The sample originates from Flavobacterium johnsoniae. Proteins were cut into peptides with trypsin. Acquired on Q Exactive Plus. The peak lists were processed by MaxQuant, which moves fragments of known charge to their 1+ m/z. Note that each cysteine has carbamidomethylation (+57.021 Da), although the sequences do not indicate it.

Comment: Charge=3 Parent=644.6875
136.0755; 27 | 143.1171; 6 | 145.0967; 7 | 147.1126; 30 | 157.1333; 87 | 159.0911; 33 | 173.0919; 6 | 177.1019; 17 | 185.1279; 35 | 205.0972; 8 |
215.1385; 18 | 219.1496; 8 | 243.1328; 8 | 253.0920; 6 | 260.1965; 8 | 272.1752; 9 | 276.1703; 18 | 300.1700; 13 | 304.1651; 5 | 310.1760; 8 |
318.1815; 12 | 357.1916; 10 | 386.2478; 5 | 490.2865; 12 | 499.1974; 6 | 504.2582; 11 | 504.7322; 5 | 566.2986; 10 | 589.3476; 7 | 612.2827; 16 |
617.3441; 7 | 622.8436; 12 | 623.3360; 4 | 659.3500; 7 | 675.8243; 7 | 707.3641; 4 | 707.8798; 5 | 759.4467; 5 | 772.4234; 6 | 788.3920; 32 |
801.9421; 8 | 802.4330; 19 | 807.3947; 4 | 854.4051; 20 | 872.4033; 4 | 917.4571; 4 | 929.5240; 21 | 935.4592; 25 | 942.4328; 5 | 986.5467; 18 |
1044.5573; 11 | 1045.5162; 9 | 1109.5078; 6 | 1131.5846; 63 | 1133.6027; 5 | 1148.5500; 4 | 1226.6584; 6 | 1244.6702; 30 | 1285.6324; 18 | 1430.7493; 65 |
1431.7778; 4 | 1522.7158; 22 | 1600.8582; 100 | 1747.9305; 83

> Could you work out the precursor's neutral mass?
Computed: 1931.041 Da. Method: (m/z − 1.00728) × 3.

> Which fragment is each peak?
147.1126 y1 +K | 260.1965 y2 +L | 490.2865 y4 +ET | 929.5240 y8 | 1044.5573 y9 +D | 1131.5846 y10 +S | 566.2986 y10++ | 1244.6702 y11 +L | 622.8436 y11++ | 1430.7493 y12 +W | 772.4234 y13++ +I | 1600.8582 y14 +G | 1747.9305 y15 +F | 185.1279 b2 +AL | 1226.6584 y11-H2O | 707.3641 y12-NH3++ | 157.1333 a2 | 177.1019 internal FG-CO | 205.0972 internal FG | 215.1385 internal TL | 272.1752 internal IW-CO | 300.1700 internal IW | 318.1815 internal LFG | 357.1916 internal GIW | 504.2582 internal FGIW | 159.0911 Imm-W

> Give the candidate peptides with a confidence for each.
#1 ALFGIWLSDKPVDETLK: 99%